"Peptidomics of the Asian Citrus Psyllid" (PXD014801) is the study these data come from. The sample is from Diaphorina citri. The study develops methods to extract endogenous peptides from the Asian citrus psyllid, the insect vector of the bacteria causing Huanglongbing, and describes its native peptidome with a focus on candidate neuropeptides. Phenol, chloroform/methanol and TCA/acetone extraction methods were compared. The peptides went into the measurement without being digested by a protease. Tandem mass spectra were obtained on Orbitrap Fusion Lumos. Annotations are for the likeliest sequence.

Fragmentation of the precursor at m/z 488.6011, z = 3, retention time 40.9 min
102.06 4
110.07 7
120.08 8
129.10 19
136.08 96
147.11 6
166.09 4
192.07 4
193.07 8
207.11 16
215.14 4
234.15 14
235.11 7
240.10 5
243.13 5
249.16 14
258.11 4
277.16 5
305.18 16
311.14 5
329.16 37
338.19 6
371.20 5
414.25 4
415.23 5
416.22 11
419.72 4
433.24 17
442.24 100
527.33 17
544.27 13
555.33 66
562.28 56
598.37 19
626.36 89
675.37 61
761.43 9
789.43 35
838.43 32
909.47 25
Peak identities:
147.11 y1 +K
234.15 y2 +S
305.18 y3 +A
433.24 y4 +Q
562.28 y5 +E
675.37 y6 +L
338.19 y6 2+
838.43 y7 +Y
419.72 y7 2+
909.47 y8 +A
329.16 b3 +RGD
442.24 b4 +L
555.33 b5 +I
626.36 b6 +A
789.43 b7 +Y
129.10 y1-H2O
415.23 y4-H2O
416.22 y4-NH3
544.27 y5-H2O
414.25 a4
527.33 a5
598.37 a6
761.43 a7
207.11 int AY-CO
215.14 int LE-CO
235.11 int AY
240.10 int EQ-H2O
243.13 int LE
249.16 int YL-CO
258.11 int EQ
277.16 int YL
371.20 int LEQ
102.06 immonium E
136.08 immonium Y
Candidate: RGDLIAYLEQASK (prob. 99%)
Modifications: none
Monoisotopic mass: 1462.7780 Da
Cleavages seen: 10 of 12
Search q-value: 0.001
Species: Diaphorina citri
Measured neutral mass: 1462.781 Da